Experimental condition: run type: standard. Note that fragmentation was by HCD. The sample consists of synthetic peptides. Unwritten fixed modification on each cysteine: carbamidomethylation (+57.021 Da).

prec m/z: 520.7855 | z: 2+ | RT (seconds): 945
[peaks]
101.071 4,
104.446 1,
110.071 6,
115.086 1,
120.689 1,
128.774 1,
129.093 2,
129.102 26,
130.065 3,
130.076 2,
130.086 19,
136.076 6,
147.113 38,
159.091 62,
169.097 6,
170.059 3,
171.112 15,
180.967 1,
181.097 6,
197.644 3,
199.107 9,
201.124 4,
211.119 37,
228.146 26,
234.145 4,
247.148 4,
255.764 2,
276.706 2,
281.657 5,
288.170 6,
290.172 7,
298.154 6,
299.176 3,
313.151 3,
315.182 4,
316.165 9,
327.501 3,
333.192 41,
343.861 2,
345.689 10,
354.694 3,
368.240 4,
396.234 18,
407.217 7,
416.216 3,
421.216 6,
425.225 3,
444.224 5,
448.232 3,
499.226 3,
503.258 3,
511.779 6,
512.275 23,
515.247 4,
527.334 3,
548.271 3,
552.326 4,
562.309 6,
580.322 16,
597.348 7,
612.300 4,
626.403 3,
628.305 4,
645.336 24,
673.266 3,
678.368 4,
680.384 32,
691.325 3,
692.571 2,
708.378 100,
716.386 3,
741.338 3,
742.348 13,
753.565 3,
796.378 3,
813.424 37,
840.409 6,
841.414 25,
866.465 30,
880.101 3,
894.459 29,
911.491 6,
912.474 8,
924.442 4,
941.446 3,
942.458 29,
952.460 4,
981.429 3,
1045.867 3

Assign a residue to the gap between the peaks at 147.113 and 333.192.
Subtraction gives 186.079, which matches the residue mass of tryptophan (W) (186.079).

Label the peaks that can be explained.
147.113: y1 +K | 333.192: y2 +W | 645.336: y5 +PSQ | 813.424: y7 +PA | 407.217: y7++ | 228.146: b2 +AR | 396.234: b4 +PA | 247.148: b5++ +P | 580.322: b6 +S | 708.378: b7 +Q | 354.694: b7++ | 894.459: b8 +W | 129.102: y1-H2O | 130.086: y1-NH3 | 315.182: y2-H2O | 316.165: y2-NH3 | 444.224: y3-NH3 | 628.305: y5-NH3 | 211.119: b2-NH3 | 562.309: b6-H2O | 281.657: b6-H2O++ | 345.689: b7-H2O++ | 368.240: a4 | 552.326: a6 | 680.384: a7 | 866.465: a8 | 511.779: precursor-H2O++ | 512.275: precursor-NH3++ | 169.097: int. PA | 313.151: int. PSQ | 499.226: int. PSQW | 101.071: imm(Q) | 159.091: imm(W)

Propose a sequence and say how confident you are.
ARPAPSQWK (prob. 99%)

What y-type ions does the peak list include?
y1, y2, y5 and y7.

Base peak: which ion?
The peak at m/z 708.378 is b7: the first 7 residues (ARPAPSQ), charge 1+.

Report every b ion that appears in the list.
b2, b4, b5, b6, b7 and b8.